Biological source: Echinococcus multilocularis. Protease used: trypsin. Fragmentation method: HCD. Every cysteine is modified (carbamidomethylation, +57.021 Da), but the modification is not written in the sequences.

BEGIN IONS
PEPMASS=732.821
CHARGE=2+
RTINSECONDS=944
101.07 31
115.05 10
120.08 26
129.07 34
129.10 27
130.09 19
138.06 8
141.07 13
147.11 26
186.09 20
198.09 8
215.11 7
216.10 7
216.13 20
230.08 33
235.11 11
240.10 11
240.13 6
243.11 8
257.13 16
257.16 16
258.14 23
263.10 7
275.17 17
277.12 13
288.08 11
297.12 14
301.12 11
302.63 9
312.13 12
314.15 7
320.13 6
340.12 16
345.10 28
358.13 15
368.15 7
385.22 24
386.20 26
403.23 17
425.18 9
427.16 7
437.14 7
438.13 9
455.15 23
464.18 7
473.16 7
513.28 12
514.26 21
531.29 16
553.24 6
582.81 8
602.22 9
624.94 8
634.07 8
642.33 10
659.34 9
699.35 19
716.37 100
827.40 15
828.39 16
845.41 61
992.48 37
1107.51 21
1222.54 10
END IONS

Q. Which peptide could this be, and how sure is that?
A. GAGGDDFEGQQQQK
Confidence: confident

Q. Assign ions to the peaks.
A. 101.07 a2 | 115.05 int. GG | 120.08 immonium F | 129.07 b2 | 129.10 y1-H2O | 130.09 y1-NH3 | 147.11 y1 | 186.09 b3 | 215.11 a4 | 230.08 int. GGD | 235.11 int. DF-CO | 243.11 b4 | 258.14 y2-NH3 | 263.10 int. DF | 275.17 y2 | 277.12 int. FE | 288.08 int. GDD | 301.12 int. AGGD | 314.15 int. GQQ | 340.12 b5-H2O | 345.10 int. GGDD | 358.13 b5 | 385.22 y3-H2O | 386.20 y3-NH3 | 403.23 y3 | 455.15 b6-H2O | 473.16 b6 | 513.28 y4-H2O | 514.26 y4-NH3 | 531.29 y4 | 602.22 b7-H2O | 642.33 y5-NH3 | 659.34 y5 | 699.35 y6-NH3 | 716.37 y6 | 827.40 y7-H2O | 828.39 y7-NH3 | 845.41 y7 | 992.48 y8 | 1107.51 y9 | 1222.54 y10

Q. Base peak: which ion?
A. The peak at m/z 716.37 belongs to y6, i.e. the last 6 residues (GQQQQK), charge 1+.

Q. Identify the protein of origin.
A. AP-1 complex subunit gamma (A0A068Y372), residues 493 to 506.